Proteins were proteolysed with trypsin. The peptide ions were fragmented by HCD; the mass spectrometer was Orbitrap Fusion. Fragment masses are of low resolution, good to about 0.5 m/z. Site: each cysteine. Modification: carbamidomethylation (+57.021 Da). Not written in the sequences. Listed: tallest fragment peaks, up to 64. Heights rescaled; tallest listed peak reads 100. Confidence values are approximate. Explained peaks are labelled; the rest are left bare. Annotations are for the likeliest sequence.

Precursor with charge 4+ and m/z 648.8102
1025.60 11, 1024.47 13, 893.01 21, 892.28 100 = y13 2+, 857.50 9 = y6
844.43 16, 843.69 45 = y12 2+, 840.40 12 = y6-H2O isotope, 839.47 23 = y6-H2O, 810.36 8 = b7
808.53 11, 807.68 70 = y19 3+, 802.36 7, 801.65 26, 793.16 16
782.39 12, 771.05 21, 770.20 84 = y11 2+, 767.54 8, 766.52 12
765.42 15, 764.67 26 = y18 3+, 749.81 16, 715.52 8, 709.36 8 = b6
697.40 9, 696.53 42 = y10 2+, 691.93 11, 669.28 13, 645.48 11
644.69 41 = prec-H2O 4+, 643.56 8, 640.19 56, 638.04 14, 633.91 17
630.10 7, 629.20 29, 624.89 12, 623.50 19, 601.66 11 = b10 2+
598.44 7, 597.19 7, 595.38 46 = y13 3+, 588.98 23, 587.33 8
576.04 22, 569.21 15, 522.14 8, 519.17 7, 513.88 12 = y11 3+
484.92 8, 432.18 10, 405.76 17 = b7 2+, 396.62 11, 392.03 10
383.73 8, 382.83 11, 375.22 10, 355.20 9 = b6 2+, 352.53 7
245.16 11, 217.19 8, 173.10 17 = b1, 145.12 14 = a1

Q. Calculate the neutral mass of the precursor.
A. 2591.212 Da, from (m/z − 1.00728) × 4.

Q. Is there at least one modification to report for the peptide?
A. Yes; carbamylation on the N-terminus.

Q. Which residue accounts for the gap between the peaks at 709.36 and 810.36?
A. The gap is 101.00, which matches threonine (T), residue mass 101.05.

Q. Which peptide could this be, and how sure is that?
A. [+43.0058]-EEGGRHTPFFTNYRPQFYFR (confidence 85%); something unlisted (confidence 15%)

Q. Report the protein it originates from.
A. Elongation factor Tu (tuf, A0AAX3WDS1), residues 317 to 336 (not unique: other genes encoding it, 1).

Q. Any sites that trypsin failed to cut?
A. Uncut after R5; total 1.

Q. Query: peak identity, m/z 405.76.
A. The signal at m/z 405.76 is annotated b7 2+: the first 7 residues (EEGGRHT), charge 2+.

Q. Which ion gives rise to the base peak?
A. The peak at m/z 892.28 is y13 2+: the last 13 residues (PFFTNYRPQFYFR), charge 2+.